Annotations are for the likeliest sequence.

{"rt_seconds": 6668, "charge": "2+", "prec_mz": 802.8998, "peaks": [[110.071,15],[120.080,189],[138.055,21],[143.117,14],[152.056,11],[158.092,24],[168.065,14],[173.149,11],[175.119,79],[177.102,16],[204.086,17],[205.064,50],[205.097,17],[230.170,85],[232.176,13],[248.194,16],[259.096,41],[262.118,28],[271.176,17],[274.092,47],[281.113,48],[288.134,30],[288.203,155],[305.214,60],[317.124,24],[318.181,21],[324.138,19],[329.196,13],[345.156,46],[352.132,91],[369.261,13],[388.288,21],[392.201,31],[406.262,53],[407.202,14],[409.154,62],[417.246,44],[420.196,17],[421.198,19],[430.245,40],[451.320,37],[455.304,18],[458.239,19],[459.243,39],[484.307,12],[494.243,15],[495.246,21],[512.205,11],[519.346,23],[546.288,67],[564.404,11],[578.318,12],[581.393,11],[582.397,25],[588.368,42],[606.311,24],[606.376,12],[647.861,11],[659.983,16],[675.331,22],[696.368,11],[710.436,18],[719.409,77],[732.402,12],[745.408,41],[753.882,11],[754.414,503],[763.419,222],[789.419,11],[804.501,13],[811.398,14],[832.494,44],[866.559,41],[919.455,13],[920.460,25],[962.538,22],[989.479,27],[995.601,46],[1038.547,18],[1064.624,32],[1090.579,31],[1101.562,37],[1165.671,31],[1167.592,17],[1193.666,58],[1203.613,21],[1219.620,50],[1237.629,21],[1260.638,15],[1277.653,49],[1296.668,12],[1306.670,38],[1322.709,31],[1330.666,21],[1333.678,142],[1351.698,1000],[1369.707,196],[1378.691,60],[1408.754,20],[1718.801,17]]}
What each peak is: [(175.119, "y1 +R"), (288.203, "y2 +I"), (417.246, "y3 +E"), (546.288, "y4 +E"), (675.331, "y5 +E"), (919.455, "y7 +MI"), (406.262, "b1 +[TMTpro]-T"), (519.346, "b2 +L"), (158.092, "y1-17"), (271.176, "y2-17"), (1101.562, "y9-98"), (588.368, "b3-98"), (719.409, "b4-98"), (832.494, "b5-98"), (1090.579, "b7-98"), (1219.620, "b8-98"), (305.214, "whole tag")]
Leading candidate: [TMTpro]-TLS[Phospho]MIEEEIR
Match confidence: 99%
Modified residues: a TMTpro tag on the N-terminus and phosphorylation on S3 | Elemental formula: C59[13C]7H115N14[15N]2O25PS | Precursor mass error: -0.2 ppm | Explained intensity: 17% | Bond coverage: 8 of 9 | Source protein: PALM2-AKAP2 fusion protein (Pakap, O54931) | Residues: 934-943 | Observed mass: 1603.785 Da | Residues the ladder does not order: M4-I5

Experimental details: The sample was prepared from Mus musculus. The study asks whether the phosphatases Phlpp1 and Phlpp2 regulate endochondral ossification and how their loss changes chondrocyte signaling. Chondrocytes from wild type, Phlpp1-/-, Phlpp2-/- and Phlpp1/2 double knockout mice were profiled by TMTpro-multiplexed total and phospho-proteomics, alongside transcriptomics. Recorded for this sample: material: chondrocytes; extract: phosphopeptide enriched (Fe-NTA); fraction: 11. Cleavage enzyme: trypsin. Acquisition instrument: Orbitrap Fusion Lumos.